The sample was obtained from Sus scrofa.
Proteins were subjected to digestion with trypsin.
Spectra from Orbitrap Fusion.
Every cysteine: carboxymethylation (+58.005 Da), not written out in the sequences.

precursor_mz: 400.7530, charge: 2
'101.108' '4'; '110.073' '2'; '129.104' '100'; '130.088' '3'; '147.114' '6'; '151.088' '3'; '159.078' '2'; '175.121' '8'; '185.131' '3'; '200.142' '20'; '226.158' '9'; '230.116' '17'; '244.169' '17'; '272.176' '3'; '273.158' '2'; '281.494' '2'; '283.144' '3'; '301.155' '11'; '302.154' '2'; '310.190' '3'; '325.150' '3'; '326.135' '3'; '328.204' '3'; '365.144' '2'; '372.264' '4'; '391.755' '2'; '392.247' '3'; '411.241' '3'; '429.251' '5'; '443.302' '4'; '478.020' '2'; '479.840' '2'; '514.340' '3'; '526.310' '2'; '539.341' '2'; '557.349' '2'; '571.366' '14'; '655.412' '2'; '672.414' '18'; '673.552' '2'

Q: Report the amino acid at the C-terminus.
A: Lysine, i.e. K.

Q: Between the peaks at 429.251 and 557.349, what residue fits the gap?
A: Peak-to-peak difference 128.098; matches lysine (K), residue mass 128.095.

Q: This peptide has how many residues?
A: The peptide has 8 residues.

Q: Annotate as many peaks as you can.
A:
147.11	y1 +K
244.17	y2 +P
372.26	y3 +K
443.30	y4 +A
514.34	y5 +A
571.37	y6 +G
672.41	y7 +T
429.25	b5
557.35	b6 +K
129.10	y1-H2O
130.09	y1-NH3
226.16	y2-H2O
411.24	b5-H2O
539.34	b6-H2O
101.11	a1
391.76	precursor-H2O++
392.25	precursor-NH3++
230.12	internal-TGA
301.16	internal-TGAA
328.20	internal-GAAK

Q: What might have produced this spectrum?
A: KTGAAKPK
Estimated confidence: 0.99
Runners-up: none in contention